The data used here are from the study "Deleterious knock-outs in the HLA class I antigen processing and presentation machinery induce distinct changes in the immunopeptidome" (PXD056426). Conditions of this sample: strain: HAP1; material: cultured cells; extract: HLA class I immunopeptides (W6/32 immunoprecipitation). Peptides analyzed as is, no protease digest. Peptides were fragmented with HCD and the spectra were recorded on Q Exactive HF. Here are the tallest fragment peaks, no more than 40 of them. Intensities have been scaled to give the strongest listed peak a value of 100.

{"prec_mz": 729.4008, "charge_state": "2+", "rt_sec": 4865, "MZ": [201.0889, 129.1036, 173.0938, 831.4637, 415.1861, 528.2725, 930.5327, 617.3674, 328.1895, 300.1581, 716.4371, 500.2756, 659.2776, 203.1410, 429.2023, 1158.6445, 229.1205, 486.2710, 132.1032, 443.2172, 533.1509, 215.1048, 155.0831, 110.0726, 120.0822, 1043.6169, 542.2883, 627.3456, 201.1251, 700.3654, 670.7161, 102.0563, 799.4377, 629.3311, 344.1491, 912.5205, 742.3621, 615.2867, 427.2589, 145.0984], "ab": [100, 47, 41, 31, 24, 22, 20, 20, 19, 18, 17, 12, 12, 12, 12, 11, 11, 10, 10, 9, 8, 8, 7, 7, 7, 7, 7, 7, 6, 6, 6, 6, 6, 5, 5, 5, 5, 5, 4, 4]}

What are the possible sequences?
AEVDLVDVKGQTAL (confidence 0.99)

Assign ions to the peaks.
m/z 132.1032: y1
m/z 203.1410: y2
m/z 617.3674: y6
m/z 716.4371: y7
m/z 831.4637: y8
m/z 930.5327: y9
m/z 1043.6169: y10
m/z 1158.6445: y11
m/z 201.0889: b2
m/z 300.1581: b3
m/z 415.1861: b4
m/z 528.2725: b5
m/z 627.3456: b6
m/z 742.3621: b7
m/z 912.5205: y9-H2O
m/z 173.0938: a2
m/z 500.2756: a5
m/z 201.1251: internal EV-CO
m/z 215.1048: internal VD
m/z 229.1205: internal EV
m/z 328.1895: internal VDL
m/z 344.1491: internal EVD
m/z 427.2589: internal VDLV
m/z 443.2172: internal DLVD
m/z 102.0563: immonium E

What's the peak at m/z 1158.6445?
m/z 1158.6445 is due to y11, that is, the last 11 residues (DLVDVKGQTAL), charge 1+.

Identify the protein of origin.
Ankyrin repeat and SOCS box protein 1 (ASB1, Q9Y576), residues 102 to 115.

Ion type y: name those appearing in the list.
y1, y2, y6, y7, y8, y9, y10 and y11.